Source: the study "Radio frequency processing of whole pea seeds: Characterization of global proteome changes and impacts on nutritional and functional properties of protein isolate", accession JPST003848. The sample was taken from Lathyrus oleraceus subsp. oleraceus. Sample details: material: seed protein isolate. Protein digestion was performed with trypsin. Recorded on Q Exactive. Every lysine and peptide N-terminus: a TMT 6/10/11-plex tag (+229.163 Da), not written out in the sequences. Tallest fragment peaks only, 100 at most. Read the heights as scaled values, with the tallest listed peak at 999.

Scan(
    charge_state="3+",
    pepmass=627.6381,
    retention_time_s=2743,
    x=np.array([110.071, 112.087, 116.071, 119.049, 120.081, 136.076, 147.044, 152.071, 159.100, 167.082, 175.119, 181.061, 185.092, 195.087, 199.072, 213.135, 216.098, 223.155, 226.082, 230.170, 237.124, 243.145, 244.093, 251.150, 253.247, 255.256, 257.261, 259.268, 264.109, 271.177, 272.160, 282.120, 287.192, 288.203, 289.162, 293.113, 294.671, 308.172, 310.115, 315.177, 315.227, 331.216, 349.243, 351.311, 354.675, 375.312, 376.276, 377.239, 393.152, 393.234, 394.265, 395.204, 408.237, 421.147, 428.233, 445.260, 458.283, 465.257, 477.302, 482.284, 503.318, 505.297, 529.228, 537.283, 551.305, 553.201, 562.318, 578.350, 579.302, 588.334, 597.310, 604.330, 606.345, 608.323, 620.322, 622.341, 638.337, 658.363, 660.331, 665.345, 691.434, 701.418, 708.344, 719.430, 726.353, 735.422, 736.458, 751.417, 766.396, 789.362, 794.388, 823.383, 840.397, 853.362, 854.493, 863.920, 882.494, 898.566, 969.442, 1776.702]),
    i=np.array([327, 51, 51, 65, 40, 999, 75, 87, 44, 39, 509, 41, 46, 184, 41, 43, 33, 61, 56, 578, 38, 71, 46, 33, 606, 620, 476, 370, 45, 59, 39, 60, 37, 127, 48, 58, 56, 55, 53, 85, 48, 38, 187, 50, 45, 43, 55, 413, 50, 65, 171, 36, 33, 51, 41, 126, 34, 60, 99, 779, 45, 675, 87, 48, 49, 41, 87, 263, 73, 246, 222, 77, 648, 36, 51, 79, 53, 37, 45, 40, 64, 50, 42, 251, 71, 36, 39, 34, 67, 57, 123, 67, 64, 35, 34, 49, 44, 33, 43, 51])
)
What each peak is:
175.119	y1
660.331	y5
331.216	b1
445.260	b2
608.323	b3
665.345	b4
794.388	b5
428.233	b2-NH3
766.396	a5
112.087	Imm-R-NH3
136.076	Imm-Y
230.170	whole tag
ID: TNYGEYTYENLER
P(correct): 85%
Next best: something unlisted [15%]
Elemental formula: C80[13C]4H122N19[15N]O29
Precursor error: +7.1 ppm
Share of listed intensity explained: 21%
Cleavages seen: 7 of 12
Organism: Pisum sativum
Residues the ladder does not order: Y6-Y8, E9-E12